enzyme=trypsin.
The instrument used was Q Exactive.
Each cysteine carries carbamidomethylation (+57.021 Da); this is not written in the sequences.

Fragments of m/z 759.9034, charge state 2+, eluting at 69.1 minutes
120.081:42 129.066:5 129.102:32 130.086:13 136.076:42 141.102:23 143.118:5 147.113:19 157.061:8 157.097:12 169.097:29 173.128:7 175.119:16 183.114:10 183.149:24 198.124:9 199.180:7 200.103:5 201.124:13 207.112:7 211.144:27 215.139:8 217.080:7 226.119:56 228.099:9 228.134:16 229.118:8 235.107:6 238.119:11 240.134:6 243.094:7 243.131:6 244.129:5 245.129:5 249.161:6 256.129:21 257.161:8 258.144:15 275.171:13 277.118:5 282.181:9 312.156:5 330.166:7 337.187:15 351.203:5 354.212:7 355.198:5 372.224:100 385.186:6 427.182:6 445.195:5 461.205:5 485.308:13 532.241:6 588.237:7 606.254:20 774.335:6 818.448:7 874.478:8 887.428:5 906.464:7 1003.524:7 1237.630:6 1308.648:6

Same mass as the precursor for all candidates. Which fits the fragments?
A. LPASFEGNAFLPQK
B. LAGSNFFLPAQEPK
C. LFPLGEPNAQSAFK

A, namely LPASFEGNAFLPQK.

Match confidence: confident
Fragment matches: 120.081: imm F | 129.102: y1-18 | 130.086: y1-17 | 147.113: y1 | 183.149: a2 | 211.144: b2 | 238.119: int. PAS-18 | 256.129: int. PAS | 257.161: y2-18 | 258.144: y2-17 | 275.171: y2 | 282.181: b3 | 351.203: b4-18 | 354.212: y3-18 | 355.198: y3-17 | 372.224: y3 | 485.308: y4 | 532.241: int. PASFE | 874.478: y8 | 887.428: b9 | 1003.524: y9 | 1237.630: y11 | 1308.648: y12